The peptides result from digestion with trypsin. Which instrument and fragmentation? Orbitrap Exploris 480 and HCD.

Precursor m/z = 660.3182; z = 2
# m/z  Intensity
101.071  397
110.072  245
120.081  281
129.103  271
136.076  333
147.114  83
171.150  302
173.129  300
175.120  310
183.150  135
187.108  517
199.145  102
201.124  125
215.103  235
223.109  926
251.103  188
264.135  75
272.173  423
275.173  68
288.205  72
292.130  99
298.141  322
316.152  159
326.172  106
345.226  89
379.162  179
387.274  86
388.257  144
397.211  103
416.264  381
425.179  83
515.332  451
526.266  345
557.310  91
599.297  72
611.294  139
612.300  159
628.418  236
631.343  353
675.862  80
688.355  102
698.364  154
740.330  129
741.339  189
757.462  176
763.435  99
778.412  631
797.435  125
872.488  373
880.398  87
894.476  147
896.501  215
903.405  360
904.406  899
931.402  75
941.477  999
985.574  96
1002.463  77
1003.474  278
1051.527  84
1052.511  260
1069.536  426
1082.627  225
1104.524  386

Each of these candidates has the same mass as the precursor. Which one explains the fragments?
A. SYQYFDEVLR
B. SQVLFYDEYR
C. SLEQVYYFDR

A (SYQYFDEVLR). The b and y ions that match come to 9 for A, 2 for B and 2 for C.

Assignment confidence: 0.99
Annotated peaks: 101.071 [Imm-Q], 120.081 [Imm-F], 136.076 [Imm-Y], 175.120 [y1+], 223.109 [a2+], 251.103 [b2+], 288.205 [y2+], 379.162 [b3+], 387.274 [y3+], 526.266 [y8-H2O++], 631.343 [y5+], 778.412 [y6+], 941.477 [y7+], 1051.527 [y8-H2O+], 1052.511 [y8-NH3+], 1069.536 [y8+]